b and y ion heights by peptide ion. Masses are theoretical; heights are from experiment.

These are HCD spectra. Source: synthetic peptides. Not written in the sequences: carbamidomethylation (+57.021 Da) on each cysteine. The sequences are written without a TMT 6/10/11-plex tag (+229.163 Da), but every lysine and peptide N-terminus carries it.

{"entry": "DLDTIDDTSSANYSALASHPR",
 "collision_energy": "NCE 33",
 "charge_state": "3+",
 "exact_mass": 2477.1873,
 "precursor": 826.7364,
 "mzs": [175.119, 272.172, 345.197, 409.231, 419.730, 458.281, 496.263, 558.283, 567.300, 573.308, 674.356, 680.384, 751.421, 787.440, 838.453, 902.467, 1001.516, 1017.494, 1115.559, 1118.542, 1186.596, 1205.573, 1273.628, 1360.660, 1363.643],
 "intensities": [190, 490, 50, 160, 60, 90, 350, 150, 650, 290, 720, 470, 590, 640, 1000, 500, 450, 490, 520, 210, 210, 130, 120, 90, 80],
 "label": ["y1+", "y2+", "b1+", "y3+", "y8++", "b2+", "y4+", "y10++", "y5+", "b3+", "b4+", "y6+", "y7+", "b5+", "y8+", "b6+", "y9+", "b7+", "y10+", "b8+", "y11+", "b9+", "y12+", "y13+", "b11+"]}

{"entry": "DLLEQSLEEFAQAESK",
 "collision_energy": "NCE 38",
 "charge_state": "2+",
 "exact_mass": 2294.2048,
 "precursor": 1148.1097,
 "mzs": [345.197, 376.276, 458.281, 463.308, 571.365, 592.350, 663.387, 700.408, 791.446, 828.466, 862.483, 915.498, 1009.552, 1028.583, 1138.594, 1157.625, 1267.637, 1286.668, 1380.721, 1433.736, 1467.753, 1504.773, 1595.811, 1632.832, 1724.854],
 "intensities": [1000, 290, 710, 510, 480, 210, 270, 450, 130, 240, 150, 200, 90, 70, 70, 120, 50, 100, 30, 50, 40, 30, 10, 10, 10],
 "label": ["b1+", "y1+", "b2+", "y2+", "b3+", "y3+", "y4+", "b4+", "y5+", "b5+", "y6+", "b6+", "y7+", "b7+", "y8+", "b8+", "y9+", "b9+", "y10+", "b10+", "y11+", "b11+", "y12+", "b12+", "y13+"]}

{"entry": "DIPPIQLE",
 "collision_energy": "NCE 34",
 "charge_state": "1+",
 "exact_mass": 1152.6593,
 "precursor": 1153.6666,
 "mzs": [148.060, 261.145, 345.197, 389.203, 458.281, 555.334, 599.340, 652.387, 696.393, 765.471, 809.477, 893.529, 1006.613],
 "intensities": [20, 10, 860, 30, 720, 270, 90, 40, 1000, 110, 20, 130, 40],
 "label": ["y1+", "y2+", "b1+", "y3+", "b2+", "b3+", "y5+", "b4+", "y6+", "b5+", "y7+", "b6+", "b7+"]}

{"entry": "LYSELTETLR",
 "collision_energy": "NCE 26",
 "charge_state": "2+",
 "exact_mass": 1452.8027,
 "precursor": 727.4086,
 "mzs": [175.119, 288.203, 343.254, 389.251, 506.318, 518.293, 593.350, 619.341, 722.392, 732.425, 835.476, 861.468, 936.524, 948.500, 1065.567, 1111.563, 1166.614],
 "intensities": [810, 100, 1000, 740, 390, 60, 120, 120, 430, 390, 260, 100, 210, 380, 530, 850, 250],
 "label": ["y1+", "y2+", "b1+", "y3+", "b2+", "y4+", "b3+", "y5+", "b4+", "y6+", "b5+", "y7+", "b6+", "y8+", "b7+", "y9+", "b8+"]}

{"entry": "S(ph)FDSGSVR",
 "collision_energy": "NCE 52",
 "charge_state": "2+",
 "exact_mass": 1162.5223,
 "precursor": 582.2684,
 "mzs": [175.119, 274.187, 361.219, 397.169, 418.241, 505.273, 620.300, 659.264, 767.368],
 "intensities": [1000, 100, 40, 50, 80, 650, 70, 20, 30],
 "label": ["y1+", "y2+", "y3+", "b1+", "y4+", "y5+", "y6+", "b3+", "y7+"]}

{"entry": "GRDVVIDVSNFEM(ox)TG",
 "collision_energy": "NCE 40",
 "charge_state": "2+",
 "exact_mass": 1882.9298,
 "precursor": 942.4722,
 "mzs": [177.087, 287.192, 324.122, 443.293, 492.787, 542.322, 558.320, 585.838, 642.859, 657.388, 716.393, 756.457, 780.915, 869.541, 984.568, 1170.668, 1284.711],
 "intensities": [80, 30, 30, 60, 1000, 150, 140, 170, 310, 40, 70, 90, 60, 70, 390, 30, 90],
 "label": ["y2+", "b1+", "y3+", "b2+", "b7++", "b8++", "b3+", "b9++", "b10++", "b4+", "b11++", "b5+", "b12++", "b6+", "b7+", "b9+", "b10+"]}

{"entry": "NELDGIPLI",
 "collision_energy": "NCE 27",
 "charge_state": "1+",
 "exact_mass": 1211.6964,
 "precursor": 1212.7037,
 "mzs": [342.239, 344.213, 473.256, 586.340, 701.367, 758.388, 871.472, 968.525, 1081.609],
 "intensities": [20, 20, 40, 50, 220, 180, 1000, 20, 80],
 "label": ["y3+", "b1+", "b2+", "b3+", "b4+", "b5+", "b6+", "b7+", "b8+"]}

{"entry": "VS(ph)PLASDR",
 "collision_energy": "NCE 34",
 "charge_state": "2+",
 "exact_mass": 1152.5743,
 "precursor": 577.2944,
 "mzs": [175.119, 290.146, 329.239, 377.178, 413.179, 448.215, 496.237, 561.299, 658.352, 706.374, 777.411, 825.350, 979.470],
 "intensities": [970, 60, 280, 110, 20, 150, 230, 20, 1000, 70, 70, 10, 80],
 "label": ["y1+", "y2+", "b1+", "y3+", "y7++", "y4+", "b2+", "y5+", "y6+", "b4+", "b5+", "y7+", "b7+"]}

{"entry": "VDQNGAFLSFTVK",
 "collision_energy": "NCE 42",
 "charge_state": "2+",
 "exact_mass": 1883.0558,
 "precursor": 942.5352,
 "mzs": [329.239, 376.276, 444.266, 462.292, 475.344, 572.324, 576.392, 686.367, 723.460, 743.389, 810.492, 814.426, 923.576, 961.494, 1070.645, 1074.578, 1141.682, 1161.610, 1198.703],
 "intensities": [350, 810, 1000, 10, 250, 190, 210, 180, 120, 250, 150, 380, 60, 260, 40, 70, 10, 60, 20],
 "label": ["b1+", "y1+", "b2+", "y6++", "y2+", "b3+", "y3+", "b4+", "y4+", "b5+", "y5+", "b6+", "y6+", "b7+", "y7+", "b8+", "y8+", "b9+", "y9+"]}

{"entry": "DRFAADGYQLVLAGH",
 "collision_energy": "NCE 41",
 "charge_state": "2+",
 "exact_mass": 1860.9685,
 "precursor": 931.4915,
 "mzs": [156.077, 213.098, 284.135, 345.197, 397.219, 481.748, 496.288, 501.298, 563.280, 572.293, 627.309, 683.851, 719.404, 733.385, 790.441, 905.468, 962.489, 1125.553, 1253.611, 1366.695, 1465.764],
 "intensities": [1000, 540, 230, 80, 90, 80, 30, 50, 180, 70, 800, 180, 40, 40, 50, 440, 40, 130, 120, 60, 30],
 "label": ["y1+", "y2+", "y3+", "b1+", "y4+", "b7++", "y5+", "b2+", "b8++", "y11++", "b9++", "b10++", "b4+", "b11++", "b5+", "b6+", "b7+", "b8+", "b9+", "b10+", "b11+"]}

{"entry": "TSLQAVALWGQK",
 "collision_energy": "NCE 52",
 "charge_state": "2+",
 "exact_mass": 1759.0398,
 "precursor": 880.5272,
 "mzs": [331.218, 376.276, 418.250, 504.334, 531.334, 561.356, 615.364, 659.393, 730.430, 829.498, 900.535],
 "intensities": [690, 180, 1000, 140, 520, 100, 30, 750, 340, 70, 20],
 "label": ["b1+", "y1+", "b2+", "y2+", "b3+", "y3+", "y9++", "b4+", "b5+", "b6+", "b7+"]}

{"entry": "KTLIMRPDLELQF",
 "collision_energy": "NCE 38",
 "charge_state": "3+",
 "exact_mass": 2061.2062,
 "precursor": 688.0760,
 "mzs": [166.086, 294.145, 294.218, 344.742, 401.284, 407.229, 457.826, 523.346, 587.428, 601.396, 649.923, 707.436, 763.978, 801.560, 828.500, 885.042, 914.644, 949.071, 1045.684, 1148.577, 1261.661, 1475.793],
 "intensities": [420, 70, 130, 150, 240, 10, 180, 110, 80, 140, 20, 650, 140, 30, 1000, 180, 30, 70, 30, 30, 30, 20],
 "label": ["y1+", "y2+", "b1++", "b2++", "b3++", "y3+", "b4++", "b5++", "b1+", "b6++", "b7++", "b8++", "b9++", "b3+", "b10++", "b11++", "b4+", "b12++", "b5+", "y9+", "y10+", "y12+"]}

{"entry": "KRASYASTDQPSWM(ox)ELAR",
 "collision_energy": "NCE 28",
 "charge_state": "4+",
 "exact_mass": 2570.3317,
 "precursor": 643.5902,
 "mzs": [175.119, 246.156, 318.163, 359.240, 408.248, 411.202, 441.931, 454.718, 480.273, 488.283, 503.245, 522.960, 555.310, 568.353, 584.321, 611.869, 635.318, 662.393, 719.906, 738.374, 776.068, 783.936, 821.397, 875.978, 908.429, 969.018, 1005.482],
 "intensities": [80, 90, 10, 70, 10, 70, 40, 10, 510, 170, 710, 790, 40, 30, 80, 90, 350, 110, 970, 20, 10, 1000, 200, 110, 130, 10, 310],
 "label": ["y1+", "y2+", "y5++", "y3+", "b7+++", "y6++", "b8+++", "y7++", "b9+++", "y4+", "y8++", "b10+++", "b11+++", "b6++", "b12+++", "b7++", "y5+", "b8++", "b9++", "b15+++", "b16+++", "b10++", "y6+", "b12++", "y7+", "b13++", "y8+"]}

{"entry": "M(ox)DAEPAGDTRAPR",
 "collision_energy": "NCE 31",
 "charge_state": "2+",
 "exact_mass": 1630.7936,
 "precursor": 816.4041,
 "mzs": [343.209, 492.233, 570.791, 600.358, 628.305, 692.312, 940.496, 1032.451, 1140.576],
 "intensities": [100, 400, 400, 1000, 300, 300, 400, 600, 400],
 "label": ["y3+", "b2+", "y11++", "y5+", "y12++", "b4+", "y9+", "b8+", "y11+"]}